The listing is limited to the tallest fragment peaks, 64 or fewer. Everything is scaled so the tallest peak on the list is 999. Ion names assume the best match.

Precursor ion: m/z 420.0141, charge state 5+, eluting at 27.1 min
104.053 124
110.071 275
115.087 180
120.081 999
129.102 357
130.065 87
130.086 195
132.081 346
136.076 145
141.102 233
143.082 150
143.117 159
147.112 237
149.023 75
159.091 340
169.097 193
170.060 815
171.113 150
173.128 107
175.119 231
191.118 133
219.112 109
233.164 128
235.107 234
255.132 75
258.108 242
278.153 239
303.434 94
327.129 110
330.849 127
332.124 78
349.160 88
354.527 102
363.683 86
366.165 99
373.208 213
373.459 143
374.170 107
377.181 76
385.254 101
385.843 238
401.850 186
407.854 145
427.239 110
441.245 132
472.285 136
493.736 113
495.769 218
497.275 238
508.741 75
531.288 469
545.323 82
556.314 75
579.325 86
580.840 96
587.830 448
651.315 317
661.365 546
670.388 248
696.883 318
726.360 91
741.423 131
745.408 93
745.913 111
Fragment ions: y(1)+ +R = 175.119, y(7)++ = 427.239, y(8)++ +H = 495.769, y(8)+++ = 330.849, y(9)++ +A = 531.288, y(9)+++ = 354.527, y(10)++ +L = 587.830, y(11)++ +F = 661.365, y(11)+++ = 441.245, y(12)++ +A = 696.883, y(13)++ +P = 745.408, y(13)+++ = 497.275, b(2)+ +AA = 143.082, b(3)+ +D = 258.108, a(2)+ = 115.087, imm(H) = 110.071, imm(F) = 120.081, y(13)++ iso1 = 745.913
Match: AADFSDPAFLAHTNRHVAR, firm, 99%
PTMs: none | Elemental formula: C92H138N30O27 | Error: -0.3 ppm | Explained intensity: 39% | Backbone bonds with an ion: 10 of 18 | Neutral mass: 2095.034 Da | Order not shown by the fragments: F4-D6, T13-A18

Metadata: Protease for the digest: trypsin. Source instrument: Q Exactive HF-X.